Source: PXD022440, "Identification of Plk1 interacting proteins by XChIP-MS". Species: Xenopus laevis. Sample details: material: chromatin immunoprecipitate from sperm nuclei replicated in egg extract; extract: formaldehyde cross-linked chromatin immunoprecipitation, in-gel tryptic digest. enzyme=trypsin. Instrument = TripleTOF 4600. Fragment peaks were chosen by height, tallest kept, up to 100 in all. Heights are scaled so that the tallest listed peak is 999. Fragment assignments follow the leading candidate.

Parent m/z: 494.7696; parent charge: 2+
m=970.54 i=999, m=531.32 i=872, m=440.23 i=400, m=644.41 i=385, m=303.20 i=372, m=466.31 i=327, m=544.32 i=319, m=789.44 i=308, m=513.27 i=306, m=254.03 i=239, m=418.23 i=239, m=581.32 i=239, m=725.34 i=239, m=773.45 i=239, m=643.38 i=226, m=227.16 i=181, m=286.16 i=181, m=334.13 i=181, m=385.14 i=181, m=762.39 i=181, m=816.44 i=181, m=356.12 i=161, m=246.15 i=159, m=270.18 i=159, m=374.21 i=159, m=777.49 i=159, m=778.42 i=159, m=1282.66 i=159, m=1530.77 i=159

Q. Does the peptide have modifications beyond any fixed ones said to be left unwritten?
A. Modifications to report: none.

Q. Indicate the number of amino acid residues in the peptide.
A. The peptide has 9 residues.

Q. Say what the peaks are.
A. 303.20 -> y3 | 418.23 -> y4 | 531.32 -> y5 | 644.41 -> y6 | 773.45 -> y7 | 725.34 -> b7-H2O

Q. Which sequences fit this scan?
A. QSEILDGVK
Confidence in the match: 99%

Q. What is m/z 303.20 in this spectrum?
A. The peak at m/z 303.20 is the ion y3, which here means the last 3 residues (GVK), charge 1+.

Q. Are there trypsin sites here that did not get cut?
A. The peptide contains none.